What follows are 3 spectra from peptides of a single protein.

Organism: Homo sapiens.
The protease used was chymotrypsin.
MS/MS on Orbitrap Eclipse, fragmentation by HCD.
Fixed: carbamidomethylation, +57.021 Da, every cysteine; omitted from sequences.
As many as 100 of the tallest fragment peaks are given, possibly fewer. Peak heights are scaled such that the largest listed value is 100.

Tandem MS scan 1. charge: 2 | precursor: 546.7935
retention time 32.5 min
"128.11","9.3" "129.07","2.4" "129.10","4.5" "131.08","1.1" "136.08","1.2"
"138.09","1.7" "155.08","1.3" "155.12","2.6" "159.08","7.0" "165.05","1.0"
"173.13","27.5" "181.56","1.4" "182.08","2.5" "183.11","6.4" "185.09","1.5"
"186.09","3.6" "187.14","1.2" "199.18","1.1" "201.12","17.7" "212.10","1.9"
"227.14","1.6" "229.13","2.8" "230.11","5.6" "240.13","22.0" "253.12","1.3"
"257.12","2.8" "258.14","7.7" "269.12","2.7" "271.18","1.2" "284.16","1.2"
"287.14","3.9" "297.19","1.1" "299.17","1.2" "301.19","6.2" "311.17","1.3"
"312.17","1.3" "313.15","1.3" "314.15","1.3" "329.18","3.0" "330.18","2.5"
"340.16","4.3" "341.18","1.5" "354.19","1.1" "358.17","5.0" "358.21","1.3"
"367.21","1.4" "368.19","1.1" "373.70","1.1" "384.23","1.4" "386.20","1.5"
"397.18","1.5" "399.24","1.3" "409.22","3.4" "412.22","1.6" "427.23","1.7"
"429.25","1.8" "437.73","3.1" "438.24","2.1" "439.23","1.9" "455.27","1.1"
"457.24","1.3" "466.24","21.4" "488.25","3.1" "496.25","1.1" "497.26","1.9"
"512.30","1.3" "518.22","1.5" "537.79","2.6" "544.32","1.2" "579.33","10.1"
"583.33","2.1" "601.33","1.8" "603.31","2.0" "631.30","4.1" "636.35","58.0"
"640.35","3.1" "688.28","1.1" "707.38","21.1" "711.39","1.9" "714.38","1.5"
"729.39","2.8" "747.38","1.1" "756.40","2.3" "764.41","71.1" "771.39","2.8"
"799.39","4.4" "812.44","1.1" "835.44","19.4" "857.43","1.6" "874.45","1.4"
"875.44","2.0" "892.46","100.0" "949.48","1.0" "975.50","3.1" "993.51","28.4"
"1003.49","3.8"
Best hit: VTGAGAGLGRAY (prob. 99%)
Peak assignments: 182.08 y1 +Y, 253.12 y2 +A, 409.22 y3 +R, 466.24 y4 +G, 579.33 y5 +L, 636.35 y6 +G, 707.38 y7 +A, 354.19 y7²⁺, 764.41 y8 +G, 835.44 y9 +A, 892.46 y10 +G, 993.51 y11 +T, 497.26 y11²⁺, 201.12 b2 +VT, 258.14 b3 +G, 329.18 b4 +A, 386.20 b5 +G, 457.24 b6 +A, 747.38 y8-NH3, 875.44 y10-NH3, 975.50 y11-H2O, 488.25 y11-H2O²⁺, 183.11 b2-H2O, 240.13 b3-H2O, 311.17 b4-H2O, 368.19 b5-H2O, 439.23 b6-H2O, 496.25 b7-H2O, 173.13 a2, 301.19 a4, 358.21 a5, 429.25 a6, 537.79 p-H2O²⁺, 129.07 internal GA, 131.08 internal TG-CO, 159.08 internal TG, 186.09 internal GAG, 212.10 internal TGA-H2O, 230.11 internal TGA, 257.12 internal GAGA, 287.14 internal TGAG, 299.17 internal GAGL, 384.23 internal GLGR, 136.08 imm. Y

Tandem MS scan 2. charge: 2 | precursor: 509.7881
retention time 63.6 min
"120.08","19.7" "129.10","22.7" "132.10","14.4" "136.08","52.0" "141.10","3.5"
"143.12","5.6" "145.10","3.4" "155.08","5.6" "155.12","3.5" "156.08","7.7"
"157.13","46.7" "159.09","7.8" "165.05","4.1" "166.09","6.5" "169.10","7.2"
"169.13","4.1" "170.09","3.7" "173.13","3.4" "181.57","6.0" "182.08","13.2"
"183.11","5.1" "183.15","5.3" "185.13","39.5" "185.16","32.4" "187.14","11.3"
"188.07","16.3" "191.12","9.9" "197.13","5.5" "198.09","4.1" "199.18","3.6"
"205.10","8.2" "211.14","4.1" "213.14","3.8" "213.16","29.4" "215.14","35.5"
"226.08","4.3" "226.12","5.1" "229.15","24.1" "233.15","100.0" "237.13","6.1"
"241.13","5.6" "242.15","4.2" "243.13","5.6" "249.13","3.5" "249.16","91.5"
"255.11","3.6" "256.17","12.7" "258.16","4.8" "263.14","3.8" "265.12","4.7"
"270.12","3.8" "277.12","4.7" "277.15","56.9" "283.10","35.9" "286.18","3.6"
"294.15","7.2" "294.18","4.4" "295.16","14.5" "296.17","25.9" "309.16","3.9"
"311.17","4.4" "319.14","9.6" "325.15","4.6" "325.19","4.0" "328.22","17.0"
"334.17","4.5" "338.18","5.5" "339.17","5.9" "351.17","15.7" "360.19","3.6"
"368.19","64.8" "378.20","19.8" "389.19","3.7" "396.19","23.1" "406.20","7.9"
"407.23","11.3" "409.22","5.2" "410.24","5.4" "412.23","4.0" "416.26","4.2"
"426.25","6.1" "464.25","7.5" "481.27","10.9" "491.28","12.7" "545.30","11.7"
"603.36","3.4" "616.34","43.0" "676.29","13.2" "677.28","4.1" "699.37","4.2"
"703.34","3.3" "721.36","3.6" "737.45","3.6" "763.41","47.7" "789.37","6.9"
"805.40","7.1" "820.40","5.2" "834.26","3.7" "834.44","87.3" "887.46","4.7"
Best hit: ALAFAERGAL (prob. 99%)
Peak assignments: 132.10 y1 +L, 416.26 y4 +RGA, 545.30 y5 +E, 616.34 y6 +A, 763.41 y7 +F, 834.44 y8 +A, 185.13 b2 +AL, 256.17 b3 +A, 887.46 b9, 242.15 y3-H2O, 409.22 y8-NH3²⁺, 157.13 a2, 120.08 imm. F

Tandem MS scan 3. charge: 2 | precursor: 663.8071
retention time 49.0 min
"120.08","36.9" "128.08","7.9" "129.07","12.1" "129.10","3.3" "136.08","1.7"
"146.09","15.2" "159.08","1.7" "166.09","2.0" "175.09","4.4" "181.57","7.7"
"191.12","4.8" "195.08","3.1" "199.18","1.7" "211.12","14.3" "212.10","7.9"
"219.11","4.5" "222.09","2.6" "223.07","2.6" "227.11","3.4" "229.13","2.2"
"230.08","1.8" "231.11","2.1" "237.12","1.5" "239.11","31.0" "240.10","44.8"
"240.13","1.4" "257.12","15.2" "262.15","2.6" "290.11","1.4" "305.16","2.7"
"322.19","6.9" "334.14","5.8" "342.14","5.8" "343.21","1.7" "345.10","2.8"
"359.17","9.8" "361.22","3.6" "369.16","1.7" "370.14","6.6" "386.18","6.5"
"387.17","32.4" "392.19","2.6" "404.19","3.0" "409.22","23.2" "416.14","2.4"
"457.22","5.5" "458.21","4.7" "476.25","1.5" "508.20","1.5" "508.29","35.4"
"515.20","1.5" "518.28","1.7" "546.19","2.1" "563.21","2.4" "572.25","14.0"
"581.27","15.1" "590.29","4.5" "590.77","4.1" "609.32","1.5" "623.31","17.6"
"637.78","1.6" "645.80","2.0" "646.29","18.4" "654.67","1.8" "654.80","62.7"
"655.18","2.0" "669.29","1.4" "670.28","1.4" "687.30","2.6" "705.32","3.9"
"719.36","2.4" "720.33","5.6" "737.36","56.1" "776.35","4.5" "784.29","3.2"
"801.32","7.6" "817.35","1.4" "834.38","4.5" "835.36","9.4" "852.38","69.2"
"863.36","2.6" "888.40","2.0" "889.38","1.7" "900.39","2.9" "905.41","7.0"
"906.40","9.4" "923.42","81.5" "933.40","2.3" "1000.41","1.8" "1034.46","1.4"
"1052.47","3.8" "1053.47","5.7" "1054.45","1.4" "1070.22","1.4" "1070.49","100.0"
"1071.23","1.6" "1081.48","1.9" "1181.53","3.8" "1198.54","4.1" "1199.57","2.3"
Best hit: QQFADNDVSRF (prob. 99%)
Peak assignments: 166.09 y1 +F, 322.19 y2 +R, 409.22 y3 +S, 508.29 y4 +V, 623.31 y5 +D, 737.36 y6 +N, 852.38 y7 +D, 923.42 y8 +A, 1070.49 y9 +F, 1198.54 y10 +Q, 257.12 b2 +QQ, 404.19 b3 +F, 581.27 b10²⁺, 305.16 y2-NH3, 392.19 y3-NH3, 720.33 y6-NH3, 834.38 y7-H2O, 835.36 y7-NH3, 905.41 y8-H2O, 906.40 y8-NH3, 1052.47 y9-H2O, 1053.47 y9-NH3, 1181.53 y10-NH3, 590.77 y10-H2O²⁺, 239.11 b2-H2O, 240.10 b2-NH3, 386.18 b3-H2O, 387.17 b3-NH3, 457.22 b4-H2O, 458.21 b4-NH3, 801.32 b7-H2O, 900.39 b8-H2O, 229.13 a2, 654.80 p-H2O²⁺, 191.12 internal FA-CO, 219.11 internal FA, 230.08 internal DN, 334.14 internal FAD, 343.21 internal VSR, 345.10 internal DND, 416.14 internal ADND, 120.08 imm. F

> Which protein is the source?
Peroxisomal multifunctional enzyme type 2 (HSD17B4, P51659).

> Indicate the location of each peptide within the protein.
VTGAGAGLGRAY (14-25), ALAFAERGAL (26-35), QQFADNDVSRF (546-556).

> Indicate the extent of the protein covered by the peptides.
In residues: 33 of 736, or 4%.